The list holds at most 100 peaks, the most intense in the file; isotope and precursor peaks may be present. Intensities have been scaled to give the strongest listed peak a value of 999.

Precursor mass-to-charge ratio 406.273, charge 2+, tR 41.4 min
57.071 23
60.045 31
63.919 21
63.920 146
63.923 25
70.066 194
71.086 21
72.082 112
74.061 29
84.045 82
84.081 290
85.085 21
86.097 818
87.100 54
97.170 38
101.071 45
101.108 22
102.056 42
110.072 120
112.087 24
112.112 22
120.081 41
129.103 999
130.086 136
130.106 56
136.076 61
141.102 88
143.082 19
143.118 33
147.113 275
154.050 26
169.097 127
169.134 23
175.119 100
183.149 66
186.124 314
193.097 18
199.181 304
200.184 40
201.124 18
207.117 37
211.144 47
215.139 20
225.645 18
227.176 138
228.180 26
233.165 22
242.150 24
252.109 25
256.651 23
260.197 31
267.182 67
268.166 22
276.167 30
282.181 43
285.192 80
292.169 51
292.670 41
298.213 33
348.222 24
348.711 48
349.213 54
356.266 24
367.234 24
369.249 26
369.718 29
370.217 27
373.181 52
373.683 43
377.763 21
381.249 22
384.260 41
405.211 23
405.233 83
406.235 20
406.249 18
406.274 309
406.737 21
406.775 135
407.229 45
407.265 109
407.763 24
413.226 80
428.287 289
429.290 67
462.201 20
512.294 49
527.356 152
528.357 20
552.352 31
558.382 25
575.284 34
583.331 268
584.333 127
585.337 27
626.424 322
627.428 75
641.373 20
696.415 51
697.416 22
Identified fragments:
147.113,y_1
260.197,y_2
428.287,y_4
527.356,y_5
626.424,y_6
377.763,y_7++
186.124,b_2
285.192,b_3
384.260,b_4
552.352,b_6
129.103,y_1-H2O
130.086,y_1-NH3
369.249,y_7-NH3++
169.097,b_2-NH3
267.182,b_3-H2O
268.166,b_3-NH3
367.234,b_4-NH3
356.266,a_4
406.274,p++
282.181,int. PAI
381.249,int. VPAI
70.066,immonium P
72.082,immonium V
84.081,immonium K-NH3
86.097,immonium L/I
101.108,immonium K
85.085,immonium K-NH3 isotope
87.100,immonium L/I isotope
130.106,y_1-H2O isotope
406.775,p++ isotope
429.290,y_4 isotope
528.357,y_5 isotope
627.428,y_6 isotope
Putative peptide: GKVVPAIK (prob. 99%)
Modified residues: none | Chemical formula: C38H70N10O9 | Intensity explained: 61% | Cleavages seen: 6 of 7 | Observed mass: 810.531 Da | Order taken from the database: P5-A6

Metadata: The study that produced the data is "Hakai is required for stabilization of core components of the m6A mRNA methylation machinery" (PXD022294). The sample was prepared from Drosophila melanogaster. S2R+ cells depleted by dsRNA over 6 days, MG132 for 6 h before RIPA lysis; SILAC heavy/light lysates mixed 1:1, in-gel trypsin digestion, C18 StageTips; LC-MS/MS on Q Exactive Plus, MaxQuant quantification. Sample conditions: strain: S2R+; material: cells; genotype: control knockdown (lacZ dsRNA). The digestion used trypsin. Mass spectrometer Q Exactive Plus, fragmentation HCD.